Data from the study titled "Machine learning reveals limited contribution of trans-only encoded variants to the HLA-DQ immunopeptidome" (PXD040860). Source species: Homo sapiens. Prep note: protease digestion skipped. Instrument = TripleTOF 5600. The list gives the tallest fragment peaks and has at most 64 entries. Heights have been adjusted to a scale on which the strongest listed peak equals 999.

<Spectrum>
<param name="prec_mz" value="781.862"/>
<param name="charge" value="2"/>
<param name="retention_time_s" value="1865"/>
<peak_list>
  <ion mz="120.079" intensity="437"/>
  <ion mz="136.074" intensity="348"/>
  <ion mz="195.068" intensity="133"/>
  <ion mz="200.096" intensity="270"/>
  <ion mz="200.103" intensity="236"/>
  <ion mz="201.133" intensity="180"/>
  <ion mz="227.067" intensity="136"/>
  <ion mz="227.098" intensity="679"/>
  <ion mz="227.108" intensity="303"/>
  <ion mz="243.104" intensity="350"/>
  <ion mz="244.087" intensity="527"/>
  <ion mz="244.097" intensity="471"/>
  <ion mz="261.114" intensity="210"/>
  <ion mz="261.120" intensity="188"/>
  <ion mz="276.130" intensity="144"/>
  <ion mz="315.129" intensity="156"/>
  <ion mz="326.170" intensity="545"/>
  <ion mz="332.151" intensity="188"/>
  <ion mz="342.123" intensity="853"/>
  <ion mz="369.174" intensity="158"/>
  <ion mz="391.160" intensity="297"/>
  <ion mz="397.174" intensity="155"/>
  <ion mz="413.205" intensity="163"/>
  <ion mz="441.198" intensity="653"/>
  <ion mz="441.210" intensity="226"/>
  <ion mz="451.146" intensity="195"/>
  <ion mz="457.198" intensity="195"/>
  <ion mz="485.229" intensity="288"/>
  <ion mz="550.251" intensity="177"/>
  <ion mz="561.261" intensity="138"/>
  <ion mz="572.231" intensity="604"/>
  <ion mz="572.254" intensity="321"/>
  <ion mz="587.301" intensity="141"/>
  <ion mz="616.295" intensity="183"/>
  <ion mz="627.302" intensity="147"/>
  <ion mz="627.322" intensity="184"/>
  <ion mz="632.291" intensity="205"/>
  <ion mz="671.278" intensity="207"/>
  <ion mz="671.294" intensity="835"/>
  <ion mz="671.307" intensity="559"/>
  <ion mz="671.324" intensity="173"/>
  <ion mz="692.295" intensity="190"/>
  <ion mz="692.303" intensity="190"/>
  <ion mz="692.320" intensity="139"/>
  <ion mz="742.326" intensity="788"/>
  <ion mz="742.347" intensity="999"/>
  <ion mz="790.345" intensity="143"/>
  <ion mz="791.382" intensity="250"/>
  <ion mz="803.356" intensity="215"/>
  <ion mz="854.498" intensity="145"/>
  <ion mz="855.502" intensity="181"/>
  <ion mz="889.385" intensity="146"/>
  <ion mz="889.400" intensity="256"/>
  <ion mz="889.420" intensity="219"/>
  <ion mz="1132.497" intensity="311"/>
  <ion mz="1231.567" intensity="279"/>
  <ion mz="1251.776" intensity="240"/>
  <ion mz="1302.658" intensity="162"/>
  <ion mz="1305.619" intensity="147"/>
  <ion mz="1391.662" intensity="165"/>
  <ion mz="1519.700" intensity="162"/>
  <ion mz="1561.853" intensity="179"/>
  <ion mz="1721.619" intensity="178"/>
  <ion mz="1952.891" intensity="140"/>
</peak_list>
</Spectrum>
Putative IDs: {"DPEVMVAFQDVAQN": "firm"}
Modifications: none | Cleavages seen: 9 of 13 | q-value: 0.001
Fragment annotation: 120.079 = imm F | 244.097 = y2-17 | 261.120 = y2 | 315.129 = y3-17 | 326.170 = int(PEV) | 332.151 = y3 | 342.123 = b3 | 391.160 = int(FQD) | 413.205 = a4 | 441.198 = b4 | 572.231 = b5 | 671.307 = b6 | 742.347 = b7 | 803.356 = y7-18 | 889.420 = b8 | 1132.497 = b10 | 1231.567 = b11